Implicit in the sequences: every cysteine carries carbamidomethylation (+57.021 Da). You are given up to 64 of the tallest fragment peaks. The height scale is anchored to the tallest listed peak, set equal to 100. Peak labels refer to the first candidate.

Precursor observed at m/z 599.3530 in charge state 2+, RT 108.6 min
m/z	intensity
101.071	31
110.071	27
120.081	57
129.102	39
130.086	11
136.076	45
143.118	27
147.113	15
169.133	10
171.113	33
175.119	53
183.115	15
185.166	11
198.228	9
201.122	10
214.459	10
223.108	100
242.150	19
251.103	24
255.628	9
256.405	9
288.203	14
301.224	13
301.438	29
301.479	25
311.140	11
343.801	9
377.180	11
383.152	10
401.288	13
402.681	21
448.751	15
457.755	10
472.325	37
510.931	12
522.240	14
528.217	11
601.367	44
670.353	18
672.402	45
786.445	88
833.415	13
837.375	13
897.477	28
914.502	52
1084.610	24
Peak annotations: 175.119 -> y_1 +R, 288.203 -> y_2 +L, 401.288 -> y_3 +L, 472.325 -> y_4 +A, 601.367 -> y_5 +E, 672.402 -> y_6 +A, 786.445 -> y_7 +N, 914.502 -> y_8 +Q, 457.755 -> y_8^2, 1084.610 -> y_10 +GL, 171.113 -> b_2 +LG, 897.477 -> y_8-17, 448.751 -> y_8-18^2, 143.118 -> a_2, 242.150 -> int. LQ, 101.071 -> Q immonium
Best match: LGLQNAEALLR
Estimated probability: 0.99
Calculated mass: 1196.6877 Da
Precursor error: +3.1 ppm
Cleavages seen: 10 of 10
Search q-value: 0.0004
From protein: RNA-binding protein RO60 (TROVE2, A0A0B8RVE7)
Organism: Sus scrofa
Precursor neutral mass: 1196.691 Da

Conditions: The sample was obtained from Sus scrofa domesticus. Protease: trypsin. Acquired on Q Exactive HF with HCD.